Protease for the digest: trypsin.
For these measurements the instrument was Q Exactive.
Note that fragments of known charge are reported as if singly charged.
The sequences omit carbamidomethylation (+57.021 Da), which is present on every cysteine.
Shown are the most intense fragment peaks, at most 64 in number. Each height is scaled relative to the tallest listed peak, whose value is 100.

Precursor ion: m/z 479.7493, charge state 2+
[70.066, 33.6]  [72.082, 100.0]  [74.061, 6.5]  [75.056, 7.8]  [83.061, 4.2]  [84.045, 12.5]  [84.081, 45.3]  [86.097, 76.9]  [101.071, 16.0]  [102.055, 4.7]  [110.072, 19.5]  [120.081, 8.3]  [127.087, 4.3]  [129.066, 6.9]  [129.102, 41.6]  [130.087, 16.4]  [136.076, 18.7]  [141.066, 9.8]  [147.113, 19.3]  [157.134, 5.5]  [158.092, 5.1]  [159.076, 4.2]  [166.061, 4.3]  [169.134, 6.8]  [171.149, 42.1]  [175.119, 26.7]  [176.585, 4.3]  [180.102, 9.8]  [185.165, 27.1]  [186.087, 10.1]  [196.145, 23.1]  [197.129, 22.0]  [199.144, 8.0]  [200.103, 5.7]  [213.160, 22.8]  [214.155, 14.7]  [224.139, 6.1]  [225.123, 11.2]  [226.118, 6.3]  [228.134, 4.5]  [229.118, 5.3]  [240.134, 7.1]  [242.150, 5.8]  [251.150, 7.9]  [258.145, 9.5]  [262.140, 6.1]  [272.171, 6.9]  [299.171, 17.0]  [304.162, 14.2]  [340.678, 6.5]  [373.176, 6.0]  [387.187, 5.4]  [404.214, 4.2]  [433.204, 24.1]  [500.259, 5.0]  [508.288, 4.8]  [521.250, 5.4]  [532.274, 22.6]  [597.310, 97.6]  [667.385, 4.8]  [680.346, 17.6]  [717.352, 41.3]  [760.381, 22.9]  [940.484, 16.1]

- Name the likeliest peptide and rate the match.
  QLGQVEER, 99%

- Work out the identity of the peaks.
  175.119 [y1+ +R], 304.162 [y2+ +E], 433.204 [y3+ +E], 532.274 [y4+ +V], 717.352 [y6+ +GQ], 242.150 [b2+ +QL], 299.171 [b3+ +G], 158.092 [y1-NH3+], 224.139 [b2-H2O+], 225.123 [b2-NH3+], 508.288 [b5-H2O+], 101.071 [a1+], 214.155 [a2+], 72.082 [immonium V], 84.045 [immonium E-H2O], 86.097 [immonium L/I], 102.055 [immonium E]

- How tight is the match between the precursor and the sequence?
  Calculated m/z: 479.7513; error: -4.1 ppm.

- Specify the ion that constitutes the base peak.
  m/z 72.082 = immonium V; the immonium ion of valine.

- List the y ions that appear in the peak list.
  y1, y2, y3, y4 and y6.

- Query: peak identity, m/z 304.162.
  What appears at m/z 304.162 is y2+, namely the last 2 residues (ER), charge 1+.